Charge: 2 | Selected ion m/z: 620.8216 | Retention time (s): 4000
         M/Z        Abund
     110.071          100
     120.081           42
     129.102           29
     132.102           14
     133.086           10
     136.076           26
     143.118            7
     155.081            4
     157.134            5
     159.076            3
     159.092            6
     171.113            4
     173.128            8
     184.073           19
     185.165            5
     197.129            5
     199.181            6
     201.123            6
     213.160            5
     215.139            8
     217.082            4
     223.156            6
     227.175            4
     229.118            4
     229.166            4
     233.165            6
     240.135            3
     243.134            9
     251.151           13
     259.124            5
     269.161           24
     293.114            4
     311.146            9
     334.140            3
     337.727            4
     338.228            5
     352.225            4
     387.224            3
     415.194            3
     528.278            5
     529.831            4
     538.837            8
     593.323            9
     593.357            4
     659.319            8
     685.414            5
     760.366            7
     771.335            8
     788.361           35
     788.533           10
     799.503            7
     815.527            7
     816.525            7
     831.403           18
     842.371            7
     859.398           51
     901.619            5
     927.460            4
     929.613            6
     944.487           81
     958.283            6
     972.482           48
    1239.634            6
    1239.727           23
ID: REELMEALHL
How sure: 0.99
Alternatives: none
Calculated monoisotopic mass: 1239.6282 Da | Matched intensity: 52% | From protein: Tumor necrosis factor alpha-induced protein 2 (TNFAIP2, Q03169) | Order not shown by the fragments: R1-E3
Assigned peaks: y1 (132.102) | y2 (269.161) | b3 (415.194) | b4 (528.278) | b5 (659.319) | b6 (788.361) | b7 (859.398) | b8 (972.482) | y2-18 (251.151) | b6-17 (771.335) | b7-17 (842.371) | a6 (760.366) | a7 (831.403) | a8 (944.487) | imm(H) (110.071)

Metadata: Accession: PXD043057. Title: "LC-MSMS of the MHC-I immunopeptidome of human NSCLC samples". Sample from Homo sapiens. Sample conditions: material: lung tumor tissue; clinical group: non-small cell lung carcinoma; extract: MHC class I immunoprecipitation (W6/32), eluted peptides. Proteolytic digestion was not part of the sample preparation. Data acquired on orbitrap.